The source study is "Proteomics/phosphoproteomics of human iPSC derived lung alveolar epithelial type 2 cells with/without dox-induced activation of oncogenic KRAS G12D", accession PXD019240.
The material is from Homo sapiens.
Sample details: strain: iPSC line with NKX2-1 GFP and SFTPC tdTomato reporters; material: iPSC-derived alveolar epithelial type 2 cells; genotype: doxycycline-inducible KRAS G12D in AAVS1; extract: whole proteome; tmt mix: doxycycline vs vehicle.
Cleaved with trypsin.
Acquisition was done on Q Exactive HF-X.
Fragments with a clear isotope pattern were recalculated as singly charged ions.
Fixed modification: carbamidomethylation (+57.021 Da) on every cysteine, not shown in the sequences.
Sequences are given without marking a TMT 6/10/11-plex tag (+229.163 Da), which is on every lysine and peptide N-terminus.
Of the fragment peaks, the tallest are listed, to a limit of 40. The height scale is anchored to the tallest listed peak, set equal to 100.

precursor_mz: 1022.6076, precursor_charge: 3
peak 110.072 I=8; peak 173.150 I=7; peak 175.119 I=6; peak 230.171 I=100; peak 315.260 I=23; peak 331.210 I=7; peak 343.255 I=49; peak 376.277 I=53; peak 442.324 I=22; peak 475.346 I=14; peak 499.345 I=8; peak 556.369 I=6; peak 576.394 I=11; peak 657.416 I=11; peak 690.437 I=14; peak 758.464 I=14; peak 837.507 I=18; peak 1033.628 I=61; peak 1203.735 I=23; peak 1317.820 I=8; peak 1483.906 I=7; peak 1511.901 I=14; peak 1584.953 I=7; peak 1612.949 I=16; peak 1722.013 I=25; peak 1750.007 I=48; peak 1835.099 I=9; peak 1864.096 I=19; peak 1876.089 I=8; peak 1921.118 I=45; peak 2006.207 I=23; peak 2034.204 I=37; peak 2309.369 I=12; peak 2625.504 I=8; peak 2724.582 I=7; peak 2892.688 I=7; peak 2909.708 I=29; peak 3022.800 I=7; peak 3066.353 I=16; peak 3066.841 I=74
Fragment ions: imm(H) (110.072), tag ion (230.171), a1 (315.260), b1 (343.255), y1 (376.277), b2 (442.324), y2 (475.346), b3 (499.345), b4 (556.369), y3 (576.394), b5 (657.416), y4 (690.437), b6 (758.464), y5 (837.507), y7 (1033.628), y9 (1203.735), a12 (1483.906), b12 (1511.901), a13 (1584.953), b13 (1612.949), a14 (1722.013), b14 (1750.007)
Possible sequences:
#1 LVGGTTPGKGGQTHLGLPVFNTVK - 0.99
Explained intensity: 63%
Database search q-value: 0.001
From protein: Succinate--CoA ligase [ADP/GDP-forming] subunit alpha, mitochondrial (SUCLG1, P53597)
Taxon: Homo sapiens